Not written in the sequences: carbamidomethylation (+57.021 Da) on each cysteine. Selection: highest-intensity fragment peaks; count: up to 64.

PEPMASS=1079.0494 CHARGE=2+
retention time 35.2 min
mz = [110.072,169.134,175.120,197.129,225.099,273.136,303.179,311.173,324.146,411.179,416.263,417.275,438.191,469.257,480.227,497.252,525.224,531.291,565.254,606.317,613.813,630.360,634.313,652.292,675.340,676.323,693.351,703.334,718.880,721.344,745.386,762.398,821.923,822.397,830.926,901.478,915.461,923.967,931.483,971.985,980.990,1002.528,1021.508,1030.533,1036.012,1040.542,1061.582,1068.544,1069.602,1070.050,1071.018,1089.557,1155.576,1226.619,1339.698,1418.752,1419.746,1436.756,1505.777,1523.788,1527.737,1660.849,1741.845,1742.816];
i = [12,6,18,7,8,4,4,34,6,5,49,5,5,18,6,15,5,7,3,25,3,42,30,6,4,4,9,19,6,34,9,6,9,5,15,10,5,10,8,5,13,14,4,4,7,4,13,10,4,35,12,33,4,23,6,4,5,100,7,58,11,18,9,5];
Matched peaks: {"y1 +R": 175.120, "y2 +Q": 303.179, "y3 +L": 416.263, "y4 +D": 531.291, "y5 +V": 630.360, "y6 +D": 745.386, "y8 +GV": 901.478, "y9 +T": 1002.528, "y10 +S": 1089.557, "y11 +H": 1226.619, "y11^2+": 613.813, "y12 +L": 1339.698, "y13 +P": 1436.756, "y13^2+": 718.880, "y14 +S": 1523.788, "y14^2+": 762.398, "y15 +H": 1660.849, "y15^2+": 830.926, "y16^2+ +W": 923.967, "y17^2+ +N": 980.990, "y18^2+ +V": 1030.533, "b2 +PV": 197.129, "b3 +N": 311.173, "b4 +W": 497.252, "b5 +H": 634.313, "b6 +S": 721.344, "b8 +PL": 931.483, "b9 +H": 1068.544, "b10 +S": 1155.576, "b14": 1527.737, "b16 +VD": 1741.845, "y13-18": 1418.752, "y14-18": 1505.777, "y15-18^2+": 821.923, "y16-17^2+": 915.461, "y17-18^2+": 971.985, "b4-17": 480.227, "b6-18": 703.334, "a2": 169.134, "a4": 469.257, "a5": 606.317, "a6": 693.351, "a9": 1040.542, "p-18^2+": 1070.050, "internal HS": 225.099, "internal WH": 324.146, "internal WHS": 411.179, "internal NWH": 438.191, "internal NWHS": 525.224, "H immonium": 110.072, "y13-18 isotope": 1419.746}
Putative IDs:
  PVNWHSPLHSTGVDVDLQR | 99%
PTMs: none
Calculated monoisotopic mass: 2156.0763 Da
Mass error: +3.7 ppm
Explained intensity: 92%
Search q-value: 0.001
Measured neutral mass: 2156.084 Da
Order taken from the database: G12-V13

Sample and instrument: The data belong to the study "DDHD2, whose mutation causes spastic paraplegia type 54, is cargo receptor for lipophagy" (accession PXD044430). Derived from Homo sapiens. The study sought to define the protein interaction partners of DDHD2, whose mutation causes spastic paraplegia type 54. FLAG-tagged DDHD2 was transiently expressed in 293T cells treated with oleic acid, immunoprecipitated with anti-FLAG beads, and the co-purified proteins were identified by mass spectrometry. Sample conditions: strain: 293T; material: cell lysate; genotype: FLAG-DDHD2 overexpression; treatment: oleic acid; extract: anti-FLAG immunoprecipitation. Enzymatic digestion was performed using trypsin. The fragmentation method was HCD, and the measurements were made on Orbitrap Fusion Lumos.